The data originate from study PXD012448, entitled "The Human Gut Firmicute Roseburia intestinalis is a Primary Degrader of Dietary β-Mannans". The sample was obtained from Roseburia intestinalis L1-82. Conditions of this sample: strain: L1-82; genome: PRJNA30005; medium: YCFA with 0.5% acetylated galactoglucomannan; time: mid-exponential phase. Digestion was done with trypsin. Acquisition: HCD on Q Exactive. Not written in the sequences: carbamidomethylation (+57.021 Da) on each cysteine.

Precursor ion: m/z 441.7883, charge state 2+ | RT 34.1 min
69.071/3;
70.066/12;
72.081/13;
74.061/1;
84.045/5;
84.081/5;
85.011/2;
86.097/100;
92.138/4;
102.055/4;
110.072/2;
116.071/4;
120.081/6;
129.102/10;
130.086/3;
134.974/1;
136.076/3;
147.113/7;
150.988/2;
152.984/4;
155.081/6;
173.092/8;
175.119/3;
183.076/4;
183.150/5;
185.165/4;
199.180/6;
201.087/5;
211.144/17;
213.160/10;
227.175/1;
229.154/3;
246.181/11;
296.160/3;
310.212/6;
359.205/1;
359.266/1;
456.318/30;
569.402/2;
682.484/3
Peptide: EALIPLVK
Certainty: high
Modified residues: none
Elemental formula: C42H75N9O11
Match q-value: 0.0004
From protein: Metal-dependent carboxypeptidase (ypwA, C7G902)
Location: 179-186
Peak labels:
P immonium: 70.066
V immonium: 72.081
E-H2O immonium: 84.045
K-NH3 immonium: 84.081
L/I immonium: 86.097
a1: 102.055
y1-H2O: 129.102
y1-NH3: 130.086
y1: 147.113
a2: 173.092
b2-H2O: 183.076
int(IP-CO): 183.150
int(LV-CO): 185.165
int(LI-CO): 199.180
b2: 201.087
int(IP): 211.144
int(LV): 213.160
int(LI): 227.175
y2-NH3: 229.154
y2: 246.181
b3-H2O: 296.160
int(PLV): 310.212
y3: 359.266
y4: 456.318
y5: 569.402
y6: 682.484